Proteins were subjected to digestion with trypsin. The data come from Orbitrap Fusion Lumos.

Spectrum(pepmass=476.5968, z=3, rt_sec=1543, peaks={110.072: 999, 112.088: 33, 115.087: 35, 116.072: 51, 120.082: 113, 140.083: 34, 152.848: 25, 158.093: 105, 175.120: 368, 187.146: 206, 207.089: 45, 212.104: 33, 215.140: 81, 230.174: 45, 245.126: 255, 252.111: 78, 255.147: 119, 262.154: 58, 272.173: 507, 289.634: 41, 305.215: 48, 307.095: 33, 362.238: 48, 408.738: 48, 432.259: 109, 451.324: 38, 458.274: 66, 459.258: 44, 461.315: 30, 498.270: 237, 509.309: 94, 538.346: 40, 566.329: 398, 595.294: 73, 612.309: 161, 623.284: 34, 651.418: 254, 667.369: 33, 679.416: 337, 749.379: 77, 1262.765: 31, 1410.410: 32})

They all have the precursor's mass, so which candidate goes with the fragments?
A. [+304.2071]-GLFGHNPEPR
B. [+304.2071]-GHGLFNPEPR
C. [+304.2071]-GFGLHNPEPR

Best fit: C
The b and y ions that match come to 8 for A, 6 for B and 10 for C.

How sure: high
Assigned peaks: 175.120 is y1+; 272.173 is y2+; 498.270 is y4+; 612.309 is y5+; 749.379 is y6+; 362.238 is b1+; 509.309 is b2+; 566.329 is b3+; 679.416 is b4+; 408.738 is b5++; 158.093 is y1-NH3+; 255.147 is y2-NH3+; 595.294 is y5-NH3+; 651.418 is a4+; 212.104 is NP internal; 252.111 is HN internal; 110.072 is immonium H; 112.088 is immonium R-NH3; 120.082 is immonium F; 305.215 is whole tag